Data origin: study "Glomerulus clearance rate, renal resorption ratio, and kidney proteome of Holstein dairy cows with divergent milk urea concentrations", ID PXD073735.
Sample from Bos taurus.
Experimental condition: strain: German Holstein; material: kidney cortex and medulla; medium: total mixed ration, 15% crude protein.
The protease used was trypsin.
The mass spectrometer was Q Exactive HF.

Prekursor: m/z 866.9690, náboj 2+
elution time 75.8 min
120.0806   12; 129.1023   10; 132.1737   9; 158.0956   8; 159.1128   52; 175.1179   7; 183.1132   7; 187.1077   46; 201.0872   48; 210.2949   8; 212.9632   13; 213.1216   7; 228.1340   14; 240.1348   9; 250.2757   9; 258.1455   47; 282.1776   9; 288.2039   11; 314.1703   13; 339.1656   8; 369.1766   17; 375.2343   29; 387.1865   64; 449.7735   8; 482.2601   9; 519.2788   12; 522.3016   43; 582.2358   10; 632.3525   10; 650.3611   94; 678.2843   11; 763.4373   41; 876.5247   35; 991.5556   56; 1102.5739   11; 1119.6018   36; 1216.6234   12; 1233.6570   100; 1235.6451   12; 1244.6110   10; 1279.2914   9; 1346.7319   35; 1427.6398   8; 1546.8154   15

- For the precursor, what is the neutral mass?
  It is 1731.923 Da, since (m/z − 1.00728) × 2 gives that value.

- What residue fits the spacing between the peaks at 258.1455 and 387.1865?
  The gap amounts to 129.0410; the matching residue is glutamate (E) at residue mass 129.0426.

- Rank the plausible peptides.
  SVAEINQDLIQFSRL, probability 99%

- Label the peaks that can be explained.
  120.0806 -> imm. F | 159.1128 -> a2 | 187.1077 -> b2 | 201.0872 -> AE internal | 228.1340 -> IN internal | 240.1348 -> b3-H2O | 258.1455 -> b3 | 288.2039 -> y2 | 314.1703 -> AEI internal | 369.1766 -> b4-H2O | 375.2343 -> y3 | 387.1865 -> b4 | 482.2601 -> b5-H2O | 522.3016 -> y4 | 632.3525 -> y5-H2O | 650.3611 -> y5 | 763.4373 -> y6 | 876.5247 -> y7 | 991.5556 -> y8 | 1102.5739 -> y9-NH3 | 1119.6018 -> y9 | 1216.6234 -> y10-NH3 | 1233.6570 -> y10 | 1346.7319 -> y11 | 1546.8154 -> y13

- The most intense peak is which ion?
  m/z 1233.6570 is y10: the last 10 residues (NQDLIQFSRL), charge 1+.

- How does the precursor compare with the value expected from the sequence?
  The m/z calculates to 866.9651, so the error is +4.6 ppm.

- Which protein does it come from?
  2-Hydroxyacid oxidase 2 (HAO2, Q3ZBW2), residues 339 to 353.